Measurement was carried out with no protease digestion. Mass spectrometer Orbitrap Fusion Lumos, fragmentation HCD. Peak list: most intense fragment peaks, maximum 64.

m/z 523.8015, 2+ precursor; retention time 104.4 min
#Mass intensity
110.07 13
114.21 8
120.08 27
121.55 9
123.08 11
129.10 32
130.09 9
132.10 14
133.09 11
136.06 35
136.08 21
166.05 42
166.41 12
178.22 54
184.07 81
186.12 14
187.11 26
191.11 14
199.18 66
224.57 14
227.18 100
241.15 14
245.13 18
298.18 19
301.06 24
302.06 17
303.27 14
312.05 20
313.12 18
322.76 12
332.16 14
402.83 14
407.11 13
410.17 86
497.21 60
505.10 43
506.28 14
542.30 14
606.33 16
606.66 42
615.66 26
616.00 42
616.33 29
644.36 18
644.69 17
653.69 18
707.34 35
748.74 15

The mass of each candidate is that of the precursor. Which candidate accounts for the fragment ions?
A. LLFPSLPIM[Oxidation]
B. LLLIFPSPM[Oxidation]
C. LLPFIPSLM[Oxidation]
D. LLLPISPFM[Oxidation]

D, which is LLLPISPFM[Oxidation].

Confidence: secure, 99%
Peak identities: imm. F (120.08) | y1 (166.05) | a2 (199.18) | b2 (227.18) | int(PIS) (298.18) | y2 (313.12) | int(SPF) (332.16) | y3 (410.17) | y4 (497.21) | int(PISPF) (542.30) | y6 (707.34)